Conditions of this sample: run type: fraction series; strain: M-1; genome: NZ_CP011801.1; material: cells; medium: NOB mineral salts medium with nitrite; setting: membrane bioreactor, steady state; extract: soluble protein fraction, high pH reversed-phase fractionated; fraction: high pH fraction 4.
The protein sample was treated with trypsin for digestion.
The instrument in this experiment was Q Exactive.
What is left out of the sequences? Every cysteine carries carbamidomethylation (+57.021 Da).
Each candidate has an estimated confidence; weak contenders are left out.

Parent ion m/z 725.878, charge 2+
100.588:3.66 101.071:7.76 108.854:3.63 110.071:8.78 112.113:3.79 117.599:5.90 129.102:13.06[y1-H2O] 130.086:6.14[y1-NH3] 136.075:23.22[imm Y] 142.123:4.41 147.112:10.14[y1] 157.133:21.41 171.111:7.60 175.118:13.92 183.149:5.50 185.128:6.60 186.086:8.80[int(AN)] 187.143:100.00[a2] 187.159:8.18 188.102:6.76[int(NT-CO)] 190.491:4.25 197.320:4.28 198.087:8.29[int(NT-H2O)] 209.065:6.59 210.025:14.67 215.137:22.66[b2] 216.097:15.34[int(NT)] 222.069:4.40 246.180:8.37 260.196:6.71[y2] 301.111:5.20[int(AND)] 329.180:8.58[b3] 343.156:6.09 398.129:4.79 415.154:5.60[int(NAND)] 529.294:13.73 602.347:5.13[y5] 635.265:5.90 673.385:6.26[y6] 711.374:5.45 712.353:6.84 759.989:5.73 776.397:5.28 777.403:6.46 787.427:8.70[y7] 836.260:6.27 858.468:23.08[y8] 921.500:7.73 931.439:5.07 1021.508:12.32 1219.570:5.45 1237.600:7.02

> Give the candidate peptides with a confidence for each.
TINTYANANDLLK
Estimated probability: 0.99
Competing matches: none

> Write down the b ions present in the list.
b2 and b3.

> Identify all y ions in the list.
y1, y2, y5, y6, y7 and y8.

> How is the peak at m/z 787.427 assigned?
For m/z 787.427, the assignment is y7: the last 7 residues (NANDLLK), charge 1+.